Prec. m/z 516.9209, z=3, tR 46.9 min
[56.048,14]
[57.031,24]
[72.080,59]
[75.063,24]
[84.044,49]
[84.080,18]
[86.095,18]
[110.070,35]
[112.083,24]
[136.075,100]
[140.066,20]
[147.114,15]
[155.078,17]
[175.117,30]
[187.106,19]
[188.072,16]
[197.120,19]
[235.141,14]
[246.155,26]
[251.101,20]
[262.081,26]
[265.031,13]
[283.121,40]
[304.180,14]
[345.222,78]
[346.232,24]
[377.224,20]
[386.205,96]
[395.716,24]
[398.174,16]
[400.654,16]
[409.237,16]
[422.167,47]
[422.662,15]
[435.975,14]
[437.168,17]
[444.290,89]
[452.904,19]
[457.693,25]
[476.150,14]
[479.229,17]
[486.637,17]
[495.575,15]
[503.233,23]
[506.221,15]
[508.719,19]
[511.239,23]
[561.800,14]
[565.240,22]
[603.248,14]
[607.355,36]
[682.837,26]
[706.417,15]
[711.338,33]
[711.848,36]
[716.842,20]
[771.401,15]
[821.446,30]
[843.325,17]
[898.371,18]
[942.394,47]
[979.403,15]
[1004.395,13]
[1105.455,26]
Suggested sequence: [+26.0157]-TGENHYDVYVVAR (confidence 75%)
Neutral mass: 1547.741 Da
Annotation: 72.080 (Imm-V) | 84.044 (Imm-E-H2O) | 110.070 (Imm-H) | 136.075 (Imm-Y) | 175.117 (y1) | 246.155 (y2) | 283.121 (b5(2+)) | 304.180 (y5(2+)) | 345.222 (y3) | 422.167 (b7(2+)) | 444.290 (y4) | 511.239 (precursor-NH3(3+)) | 565.240 (b5) | 607.355 (y5) | 682.837 (y11(2+)) | 706.417 (y6) | 711.338 (y12(2+)) | 821.446 (y7) | 843.325 (b7) | 942.394 (b8) | 1105.455 (b9)

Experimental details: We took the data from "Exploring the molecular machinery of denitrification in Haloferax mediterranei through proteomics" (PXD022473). The sample was prepared from Haloferax mediterranei ATCC 33500. Sample details: strain: R-4 (ATCC 33500); material: membrane fraction (detergent micelles); genotype: wild type; treatment: anaerobic with 50 mM nitrate (denitrifying); time: 6 days anaerobic incubation; medium: 20% salt water with 0.5% yeast extract; extract: Triton X-100 solubilised membrane proteins; method: reversed-phase peptide LC, positive ESI QTOF, Auto MS/MS. Digested with trypsin. Fragmentation = CID.